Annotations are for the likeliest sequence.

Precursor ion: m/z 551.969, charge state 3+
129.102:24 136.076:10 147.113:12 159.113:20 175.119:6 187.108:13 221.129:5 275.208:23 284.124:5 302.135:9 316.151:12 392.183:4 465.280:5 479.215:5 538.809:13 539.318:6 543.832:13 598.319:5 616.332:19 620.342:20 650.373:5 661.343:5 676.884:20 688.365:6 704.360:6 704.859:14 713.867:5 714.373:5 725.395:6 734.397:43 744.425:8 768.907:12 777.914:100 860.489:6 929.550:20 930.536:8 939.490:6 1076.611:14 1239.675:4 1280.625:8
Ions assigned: y1 +K = 147.11, y2 +K = 275.21, y5 +PED = 616.33, y6 +K = 744.43, y8 +GK = 929.55, y8²⁺ = 465.28, y9 +F = 1076.61, y9²⁺ = 538.81, y10 +Y = 1239.68, y10²⁺ = 620.34, y11²⁺ +L = 676.88, y12²⁺ +D = 734.40, y13²⁺ +S = 777.91, b2 +VS = 187.11, b3 +D = 302.14, y1-H2O = 129.10, y5-H2O = 598.32, y12-H2O²⁺ = 725.40, y13-H2O²⁺ = 768.91, b3-H2O = 284.12, a2 = 159.11, SDL internal = 316.15, DLY internal = 392.18, SDLY internal = 479.22, Y immonium = 136.08
Sequences that fit: {"VSDLYFGKKPEDKK": "99%"}
Monoisotopic mass: 1652.8774 Da
Explained intensity: 80%
Source protein: Flagella accessory protein D (flaD, Q6LWN9)

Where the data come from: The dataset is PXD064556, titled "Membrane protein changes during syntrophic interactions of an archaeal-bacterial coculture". Species in the dataset: Nitratidesulfovibrio vulgaris str. Hildenborough and Methanococcus maripaludis S2. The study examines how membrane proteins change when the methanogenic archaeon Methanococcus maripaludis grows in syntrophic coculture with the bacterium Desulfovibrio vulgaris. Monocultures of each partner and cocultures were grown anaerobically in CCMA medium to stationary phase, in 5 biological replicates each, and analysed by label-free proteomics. Experimental condition: treatment: monoculture; material: whole cells; medium: CCMA medium, anaerobic, 37 °C; time: stationary phase. The proteins underwent trypsin digestion. Tandem mass spectra were obtained on Orbitrap Exploris 480 by means of HCD fragmentation.